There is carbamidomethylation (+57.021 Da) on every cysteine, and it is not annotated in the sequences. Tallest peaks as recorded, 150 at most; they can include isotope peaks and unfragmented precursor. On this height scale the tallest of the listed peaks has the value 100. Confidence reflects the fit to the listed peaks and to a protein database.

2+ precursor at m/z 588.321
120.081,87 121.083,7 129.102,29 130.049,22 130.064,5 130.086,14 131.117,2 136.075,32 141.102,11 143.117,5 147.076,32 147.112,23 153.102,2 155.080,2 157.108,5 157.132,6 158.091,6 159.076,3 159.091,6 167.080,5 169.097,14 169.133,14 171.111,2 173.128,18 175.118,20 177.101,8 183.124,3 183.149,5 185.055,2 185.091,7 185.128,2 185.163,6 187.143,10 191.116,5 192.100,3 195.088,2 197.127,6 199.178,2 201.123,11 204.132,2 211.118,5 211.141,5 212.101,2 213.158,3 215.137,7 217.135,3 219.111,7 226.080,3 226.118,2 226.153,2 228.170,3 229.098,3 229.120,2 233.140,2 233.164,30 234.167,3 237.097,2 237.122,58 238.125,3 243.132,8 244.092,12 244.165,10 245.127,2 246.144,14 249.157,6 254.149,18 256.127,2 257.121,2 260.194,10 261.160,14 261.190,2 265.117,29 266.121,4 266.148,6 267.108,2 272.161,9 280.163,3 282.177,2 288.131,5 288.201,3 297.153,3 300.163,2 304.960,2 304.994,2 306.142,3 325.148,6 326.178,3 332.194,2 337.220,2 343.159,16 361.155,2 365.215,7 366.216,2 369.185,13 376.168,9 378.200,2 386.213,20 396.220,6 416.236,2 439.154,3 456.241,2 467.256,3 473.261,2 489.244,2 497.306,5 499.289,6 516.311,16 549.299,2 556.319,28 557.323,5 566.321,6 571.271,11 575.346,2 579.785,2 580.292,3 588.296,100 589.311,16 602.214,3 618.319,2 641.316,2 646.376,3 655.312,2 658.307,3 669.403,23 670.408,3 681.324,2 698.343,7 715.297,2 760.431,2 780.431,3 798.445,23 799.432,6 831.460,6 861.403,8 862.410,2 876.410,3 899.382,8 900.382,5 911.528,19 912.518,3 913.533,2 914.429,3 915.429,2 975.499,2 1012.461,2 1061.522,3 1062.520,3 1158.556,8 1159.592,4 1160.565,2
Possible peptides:
* TYIELGLPGGR [99%]
Explained intensity: 24%
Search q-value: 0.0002
Protein: Protein FAM135A (Fam135a, Q6NS59)
Location: 1260-1270
Neutral mass: 1174.627 Da
Matched peaks:
136.08	imm Y
157.11	y1-18
158.09	y1-17
175.12	y1
212.10	int(PGG)
237.12	a2
238.13	a2+i
265.12	b2
266.12	b2+i
369.19	y4-17
378.20	b3
386.21	y4
556.32	y6
557.32	y6+i
669.40	y7
670.41	y7+i
780.43	y8-18
798.45	y8
911.53	y9

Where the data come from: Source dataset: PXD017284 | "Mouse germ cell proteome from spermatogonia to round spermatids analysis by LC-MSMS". The sample under study is from Mus musculus. The sample: material: male germ cells; fraction: fraction 4. Digestion protease: trypsin. Mass spectrometer: Q Exactive HF. Fragmentation method: HCD.